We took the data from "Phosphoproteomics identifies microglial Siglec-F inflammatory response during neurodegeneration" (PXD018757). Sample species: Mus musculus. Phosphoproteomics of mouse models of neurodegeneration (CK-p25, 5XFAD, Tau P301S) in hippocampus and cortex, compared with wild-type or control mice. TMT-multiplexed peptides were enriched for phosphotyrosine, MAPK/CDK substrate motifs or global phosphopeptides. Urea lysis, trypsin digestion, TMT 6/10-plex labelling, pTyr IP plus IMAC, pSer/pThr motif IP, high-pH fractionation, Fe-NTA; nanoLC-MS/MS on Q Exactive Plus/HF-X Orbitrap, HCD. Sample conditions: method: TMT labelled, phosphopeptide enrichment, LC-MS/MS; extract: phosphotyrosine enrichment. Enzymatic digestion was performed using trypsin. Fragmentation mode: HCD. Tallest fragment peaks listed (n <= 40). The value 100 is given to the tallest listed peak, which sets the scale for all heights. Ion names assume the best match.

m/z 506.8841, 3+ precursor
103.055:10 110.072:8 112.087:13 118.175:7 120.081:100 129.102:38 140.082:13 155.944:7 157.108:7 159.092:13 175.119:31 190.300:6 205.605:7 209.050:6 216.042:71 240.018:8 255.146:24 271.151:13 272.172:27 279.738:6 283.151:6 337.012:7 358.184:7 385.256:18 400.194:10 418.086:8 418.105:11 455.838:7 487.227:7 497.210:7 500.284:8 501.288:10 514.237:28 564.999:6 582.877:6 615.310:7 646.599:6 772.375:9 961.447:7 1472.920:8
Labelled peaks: y1 +R at 175.119, y2 +P at 272.172, y3 +I at 385.256, y4 +D at 500.284, y5 +D at 615.310, b2 +RN at 271.151, b3 +E at 400.194, b4 +N at 514.237, y1-H2O at 157.108, y2-NH3 at 255.146, b4-NH3 at 497.210, immonium R-NH3 at 112.087, immonium F at 120.081, immonium Y(ph) at 216.042
Proposed sequence: RNENY[+79.9663]FDDIPR 0.99
Modifications: phosphorylation on Y5 | Formula: C62H92N19O24P | Calculated monoisotopic mass: 1517.6300 Da | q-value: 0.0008 | Source protein: Ankyrin repeat and sterile alpha motif domain-containing protein 1B (Anks1b, Q8BIZ1) | Organism: Mus musculus | Order not shown by the fragments: R1-N2, Y5-F6